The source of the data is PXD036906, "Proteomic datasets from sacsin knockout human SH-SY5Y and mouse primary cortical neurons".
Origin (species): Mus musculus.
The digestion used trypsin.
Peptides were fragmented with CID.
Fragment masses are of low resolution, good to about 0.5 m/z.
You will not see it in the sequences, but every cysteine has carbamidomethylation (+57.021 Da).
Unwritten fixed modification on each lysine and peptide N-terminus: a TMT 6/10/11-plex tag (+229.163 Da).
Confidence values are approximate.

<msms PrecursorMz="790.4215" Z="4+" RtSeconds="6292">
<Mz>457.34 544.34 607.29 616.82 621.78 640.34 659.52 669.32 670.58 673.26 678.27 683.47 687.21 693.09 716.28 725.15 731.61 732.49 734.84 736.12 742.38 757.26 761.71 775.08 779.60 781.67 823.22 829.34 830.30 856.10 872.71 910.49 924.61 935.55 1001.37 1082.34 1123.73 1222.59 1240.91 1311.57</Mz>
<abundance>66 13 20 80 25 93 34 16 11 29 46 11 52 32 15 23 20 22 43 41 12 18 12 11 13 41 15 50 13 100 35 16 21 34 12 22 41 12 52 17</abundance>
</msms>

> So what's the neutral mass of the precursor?
3157.657 Da; that is (m/z − 1.00728) times 4.

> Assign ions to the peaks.
544.34 = y4, 673.26 = y5 +E, 935.55 = y7 +FD, 1082.34 = y8 +F, 1311.57 = y11 +AGT, 725.15 = y12^2 +H, 1123.73 = y19^2, 457.34 = b4^2, 621.78 = b7^2 +SNQ, 678.27 = b8^2 +L, 734.84 = b9^2 +I, 856.10 = b11^2 +LE, 924.61 = b12^2 +H, 616.82 = b12^3, 659.52 = b14^3 +AG, 693.09 = b15^3 +T, 742.38 = b16^3 +F, 872.71 = b19^3 +FDE, 910.49 = b20^3 +I, 1222.59 = y10-H2O, 683.47 = b2-H2O

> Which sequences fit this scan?
NKPDSNQLILEHAGTFFDEIQQR, 0.99

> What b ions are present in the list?
b4, b7, b8, b9, b11, b12, b14, b15, b16, b19 and b20.